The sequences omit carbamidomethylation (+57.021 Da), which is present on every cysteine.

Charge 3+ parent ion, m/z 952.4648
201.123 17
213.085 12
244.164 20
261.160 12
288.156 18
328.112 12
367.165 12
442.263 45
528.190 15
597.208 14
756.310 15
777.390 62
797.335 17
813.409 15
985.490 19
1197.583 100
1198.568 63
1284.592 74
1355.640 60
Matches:
* SLSPDDAESLSVLSVASPDTANQEPTPK [90%]
Elemental formula: C120H195N31O49
Error: +0.2 ppm
Bond coverage: 9 of 27
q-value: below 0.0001
Stretches of unproven order: S1-L2, P4-V15, P18-D19, T20-A21, N22-E24, P25-T26, P27-K28
Assigned peaks:
201.123 17 b2
213.085 12 internal-PD
244.164 20 y2
261.160 12 none
288.156 18 b3
328.112 12 internal-PDD
367.165 12 none
442.263 45 y4
528.190 15 internal-PDDAE
597.208 14 none
756.310 15 none
777.390 62 none
797.335 17 b8-H2O
813.409 15 y7
985.490 19 y9
1197.583 100 y11
1198.568 63 none
1284.592 74 y12
1355.640 60 y13

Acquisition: Species in the dataset: Macaca mulatta and Rattus norvegicus. Conditions of this sample: material: dorsolateral prefrontal cortex; time: 28.6 years of age; age group: aged; extract: heat-stable fraction, total lysate (unenriched). Protein cleavage by trypsin. Instrument for these spectra: Q Exactive.